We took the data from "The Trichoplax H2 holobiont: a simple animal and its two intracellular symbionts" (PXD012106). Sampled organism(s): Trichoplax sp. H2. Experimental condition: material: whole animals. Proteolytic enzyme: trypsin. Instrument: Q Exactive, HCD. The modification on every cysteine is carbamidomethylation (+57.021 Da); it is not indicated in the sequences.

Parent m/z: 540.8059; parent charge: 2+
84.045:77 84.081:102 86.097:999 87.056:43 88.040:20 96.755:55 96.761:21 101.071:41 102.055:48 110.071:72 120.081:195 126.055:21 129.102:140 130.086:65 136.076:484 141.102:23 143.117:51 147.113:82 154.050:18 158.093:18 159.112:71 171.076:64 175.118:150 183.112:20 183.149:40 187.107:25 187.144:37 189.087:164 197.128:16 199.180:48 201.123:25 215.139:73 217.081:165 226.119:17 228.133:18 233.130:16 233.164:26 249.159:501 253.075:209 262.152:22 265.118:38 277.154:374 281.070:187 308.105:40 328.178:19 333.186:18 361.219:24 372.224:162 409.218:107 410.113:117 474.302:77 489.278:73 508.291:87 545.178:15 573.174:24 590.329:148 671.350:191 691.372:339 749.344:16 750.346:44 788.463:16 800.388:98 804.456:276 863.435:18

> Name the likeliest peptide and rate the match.
YLITTGVSAR (secure)

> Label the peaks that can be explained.
175.118 (y1 +R), 333.186 (y3 +SA), 489.278 (y5 +GV), 590.329 (y6 +T), 691.372 (y7 +T), 804.456 (y8 +I), 277.154 (b2 +YL), 158.093 (y1-NH3), 372.224 (b3-H2O), 249.159 (a2), 159.112 (int. VS-CO), 187.107 (int. VS), 187.144 (int. IT-CO), 197.128 (int. IT-H2O), 215.139 (int. IT), 86.097 (imm. L/I), 136.076 (imm. Y)

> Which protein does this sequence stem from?
Uncharacterized protein (TRIADDRAFT_52107, B3RLS8, Trichoplax adhaerens), residues 157 to 166.

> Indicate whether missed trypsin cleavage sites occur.
Zero missed sites.

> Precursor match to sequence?
Calculated m/z: 540.8060; error: -0.2 ppm.